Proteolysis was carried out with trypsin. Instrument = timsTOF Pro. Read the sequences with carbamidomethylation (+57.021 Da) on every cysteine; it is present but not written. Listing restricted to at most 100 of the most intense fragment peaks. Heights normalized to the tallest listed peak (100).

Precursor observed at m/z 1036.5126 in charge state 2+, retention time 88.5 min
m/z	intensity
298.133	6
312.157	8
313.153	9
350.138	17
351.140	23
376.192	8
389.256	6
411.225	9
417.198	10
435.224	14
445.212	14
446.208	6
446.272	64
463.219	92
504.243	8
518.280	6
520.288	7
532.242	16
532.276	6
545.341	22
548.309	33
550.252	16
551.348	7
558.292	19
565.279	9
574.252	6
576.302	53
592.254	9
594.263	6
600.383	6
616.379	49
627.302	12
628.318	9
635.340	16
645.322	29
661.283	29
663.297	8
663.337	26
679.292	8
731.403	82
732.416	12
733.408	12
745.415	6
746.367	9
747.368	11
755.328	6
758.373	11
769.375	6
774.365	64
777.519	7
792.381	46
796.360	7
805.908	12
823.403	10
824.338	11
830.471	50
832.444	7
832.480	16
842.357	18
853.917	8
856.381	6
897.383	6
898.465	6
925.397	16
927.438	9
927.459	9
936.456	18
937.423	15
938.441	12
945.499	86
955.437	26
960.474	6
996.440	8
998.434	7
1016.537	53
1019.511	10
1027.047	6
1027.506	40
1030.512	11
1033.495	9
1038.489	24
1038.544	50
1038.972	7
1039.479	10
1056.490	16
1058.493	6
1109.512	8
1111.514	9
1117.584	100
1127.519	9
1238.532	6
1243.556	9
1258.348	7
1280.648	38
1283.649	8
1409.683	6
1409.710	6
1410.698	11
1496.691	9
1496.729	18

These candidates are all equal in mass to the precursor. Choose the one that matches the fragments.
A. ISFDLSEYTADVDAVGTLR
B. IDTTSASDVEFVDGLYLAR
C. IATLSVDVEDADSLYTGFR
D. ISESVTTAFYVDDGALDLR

The answer is ISFDLSEYTADVDAVGTLR, option A.

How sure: secure
What each peak is:
y3 389.256
a4 435.224
b4-H2O 445.212
y4 446.272
b4 463.219
y5 545.341
a5 548.309
b5-H2O 558.292
b5 576.302
y6 616.379
a6 635.340
b6-H2O 645.322
b6 663.337
y7 731.403
b7-H2O 774.365
b7 792.381
y8 830.471
y16-H2O++ 853.917
y17-H2O++ 927.459
y17++ 936.456
b8-H2O 937.423
y9 945.499
b8 955.437
y10 1016.537
prec-H2O++ 1027.506
b9-H2O 1038.489
b9 1056.490
b10-H2O 1109.512
y11 1117.584
b10 1127.519
y12 1280.648
y13 1409.683
y14 1496.729